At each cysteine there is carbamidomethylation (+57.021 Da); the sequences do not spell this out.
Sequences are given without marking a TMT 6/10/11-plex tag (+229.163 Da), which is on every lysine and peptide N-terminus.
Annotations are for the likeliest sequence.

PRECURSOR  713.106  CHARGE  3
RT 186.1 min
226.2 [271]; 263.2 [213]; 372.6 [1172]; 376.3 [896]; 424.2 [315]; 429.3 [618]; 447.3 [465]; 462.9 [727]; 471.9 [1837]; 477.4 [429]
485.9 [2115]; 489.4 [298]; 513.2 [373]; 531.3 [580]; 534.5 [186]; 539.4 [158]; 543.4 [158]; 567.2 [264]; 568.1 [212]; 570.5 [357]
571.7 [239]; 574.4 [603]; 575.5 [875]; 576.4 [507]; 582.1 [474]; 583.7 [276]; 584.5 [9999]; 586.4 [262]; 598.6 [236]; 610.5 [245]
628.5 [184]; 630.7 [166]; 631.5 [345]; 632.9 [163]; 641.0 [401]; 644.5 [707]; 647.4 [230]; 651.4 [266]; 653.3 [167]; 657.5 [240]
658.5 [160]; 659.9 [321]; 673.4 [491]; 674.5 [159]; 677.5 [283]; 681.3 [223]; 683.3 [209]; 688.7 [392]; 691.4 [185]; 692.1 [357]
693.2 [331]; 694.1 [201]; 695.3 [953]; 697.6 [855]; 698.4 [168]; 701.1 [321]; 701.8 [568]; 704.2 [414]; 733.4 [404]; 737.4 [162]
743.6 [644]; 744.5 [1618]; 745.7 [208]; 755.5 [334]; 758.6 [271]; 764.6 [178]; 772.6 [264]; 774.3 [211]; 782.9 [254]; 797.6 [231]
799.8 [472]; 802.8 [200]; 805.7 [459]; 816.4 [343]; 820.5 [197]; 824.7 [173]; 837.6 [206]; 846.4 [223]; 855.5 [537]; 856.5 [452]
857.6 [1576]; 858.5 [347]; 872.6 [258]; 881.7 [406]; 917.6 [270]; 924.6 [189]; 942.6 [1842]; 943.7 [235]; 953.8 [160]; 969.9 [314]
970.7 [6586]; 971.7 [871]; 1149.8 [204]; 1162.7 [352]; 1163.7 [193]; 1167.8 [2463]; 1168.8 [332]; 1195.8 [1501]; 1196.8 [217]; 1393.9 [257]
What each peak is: 376.3: y1, 489.4: y2, 744.5: y5, 942.6: y7, 471.9: y7++, 1167.8: y9, 584.5: y9++, 641.0: y10++, 644.5: b4, 743.6: b5, 857.6: b6, 970.7: b7, 485.9: b7++, 1195.8: b9, 1393.9: b11, 697.6: b11++, 881.7: b15++, 575.5: y9-H2O++, 372.6: y5++ or b5++, 858.5: b6 M+1, 943.7: y7 M+1, 971.7: b7 M+1, 1168.8: y9 M+1, 1196.8: b9 M+1
Leading candidate: TSLLVNIPQPTPASLK 99%
Modifications: only the fixed ones | Molecular formula: C92[13C]8H171N21[15N]2O27 | Calculated monoisotopic mass: 2136.2924 Da | Intensity explained: 62% | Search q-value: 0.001 | Source protein: Transcriptional repressor p66-alpha (GATAD2A, Q86YP4) | Location: 300-315 | Protein's organism: Homo sapiens

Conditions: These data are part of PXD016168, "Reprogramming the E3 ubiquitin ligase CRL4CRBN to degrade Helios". The sample is from Homo sapiens. Sample conditions: run type: fraction series; strain: Jurkat; material: cells; health: T-cell acute lymphoblastic leukemia cell line; time: 4 hours; tmt channels: vehicle (DMSO) x3, ALV1 1 µM, ALV2 1 µM; fraction: 14. The digestion used trypsin. Spectra were recorded on Orbitrap Fusion Lumos using CID fragmentation. Fragment tolerance: 0.5 m/z.